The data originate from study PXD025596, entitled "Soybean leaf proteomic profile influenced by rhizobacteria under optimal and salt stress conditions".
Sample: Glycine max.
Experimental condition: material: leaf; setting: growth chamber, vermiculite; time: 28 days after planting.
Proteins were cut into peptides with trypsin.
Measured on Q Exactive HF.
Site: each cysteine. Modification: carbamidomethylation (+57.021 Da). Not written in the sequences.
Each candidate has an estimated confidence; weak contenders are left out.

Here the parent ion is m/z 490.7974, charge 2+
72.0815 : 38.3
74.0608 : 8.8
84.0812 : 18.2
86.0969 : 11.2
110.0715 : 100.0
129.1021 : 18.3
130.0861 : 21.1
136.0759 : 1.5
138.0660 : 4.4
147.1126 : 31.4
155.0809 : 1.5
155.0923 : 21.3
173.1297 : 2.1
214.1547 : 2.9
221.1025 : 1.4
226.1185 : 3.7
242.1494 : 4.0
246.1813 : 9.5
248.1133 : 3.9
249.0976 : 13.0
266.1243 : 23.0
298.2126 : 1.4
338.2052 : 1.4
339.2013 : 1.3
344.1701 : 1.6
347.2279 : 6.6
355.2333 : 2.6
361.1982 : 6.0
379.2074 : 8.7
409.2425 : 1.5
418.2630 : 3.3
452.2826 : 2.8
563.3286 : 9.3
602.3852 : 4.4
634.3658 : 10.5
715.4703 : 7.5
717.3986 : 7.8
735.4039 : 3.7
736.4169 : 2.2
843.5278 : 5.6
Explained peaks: 147.1126 (y1 +K), 246.1813 (y2 +V), 347.2279 (y3 +T), 418.2630 (y4 +A), 602.3852 (y6 +IA), 715.4703 (y7 +L), 843.5278 (y8 +Q), 266.1243 (b2 +HQ), 379.2074 (b3 +L), 563.3286 (b5 +IA), 634.3658 (b6 +A), 129.1021 (y1-H2O), 130.0861 (y1-NH3), 248.1133 (b2-H2O), 249.0976 (b2-NH3), 361.1982 (b3-H2O), 717.3986 (b7-H2O), 214.1547 (internal QL-CO), 242.1494 (internal QL), 298.2126 (internal LIA), 355.2333 (internal QLI), 72.0815 (immonium V), 74.0608 (immonium T), 84.0812 (immonium K-NH3), 86.0969 (immonium L/I), 110.0715 (immonium H)
Suggested sequence: HQLIAATVK - 0.99
Formula: C44H77N13O12; Error: -1.2 ppm; Bonds covered: 7 of 8; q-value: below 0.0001; Protein: 23 kDa subunit of oxygen evolving system of photosystem II (LOC100802315, I1KXW9); Location: 220-228; Protein's organism: Glycine max; Neutral mass: 979.580 Da; Order not shown by the fragments: I4-A5